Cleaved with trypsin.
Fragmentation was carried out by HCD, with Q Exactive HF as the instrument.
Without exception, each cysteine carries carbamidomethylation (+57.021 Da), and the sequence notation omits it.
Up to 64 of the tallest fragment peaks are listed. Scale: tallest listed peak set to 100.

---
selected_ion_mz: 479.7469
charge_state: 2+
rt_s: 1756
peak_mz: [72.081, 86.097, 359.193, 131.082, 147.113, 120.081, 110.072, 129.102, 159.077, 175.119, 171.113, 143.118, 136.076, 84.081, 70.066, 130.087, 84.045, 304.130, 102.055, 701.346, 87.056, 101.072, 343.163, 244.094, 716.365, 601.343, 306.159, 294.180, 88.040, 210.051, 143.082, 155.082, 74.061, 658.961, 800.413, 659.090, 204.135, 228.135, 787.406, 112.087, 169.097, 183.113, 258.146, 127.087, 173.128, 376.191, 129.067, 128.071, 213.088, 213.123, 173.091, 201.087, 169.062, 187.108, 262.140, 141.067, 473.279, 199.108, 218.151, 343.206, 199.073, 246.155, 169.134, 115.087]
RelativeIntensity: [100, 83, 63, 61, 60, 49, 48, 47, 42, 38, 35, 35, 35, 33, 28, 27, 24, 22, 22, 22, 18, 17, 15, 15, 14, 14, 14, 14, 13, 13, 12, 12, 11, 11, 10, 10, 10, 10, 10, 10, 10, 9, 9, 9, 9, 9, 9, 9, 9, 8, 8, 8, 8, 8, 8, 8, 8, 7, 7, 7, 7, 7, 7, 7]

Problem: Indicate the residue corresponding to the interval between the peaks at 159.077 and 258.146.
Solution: Gap of 99.069 observed, consistent with residue mass 99.068 for valine (V).

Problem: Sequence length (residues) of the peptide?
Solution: It contains 9 residues.

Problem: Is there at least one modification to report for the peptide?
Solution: No modification to report.

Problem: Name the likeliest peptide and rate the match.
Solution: SAVDQVPDK
Reliability: 99%

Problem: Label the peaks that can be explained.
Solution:
147.113	y1+
262.140	y2+
359.193	y3+
701.346	y6+
800.413	y7+
159.077	b2+
258.146	b3+
129.102	y1-H2O+
130.087	y1-NH3+
141.067	b2-H2O+
131.082	a2+
343.163	int. VDQ
70.066	P immonium
72.081	V immonium
84.045	Q-NH3 immonium
84.081	K-NH3 immonium
88.040	D immonium
101.072	Q immonium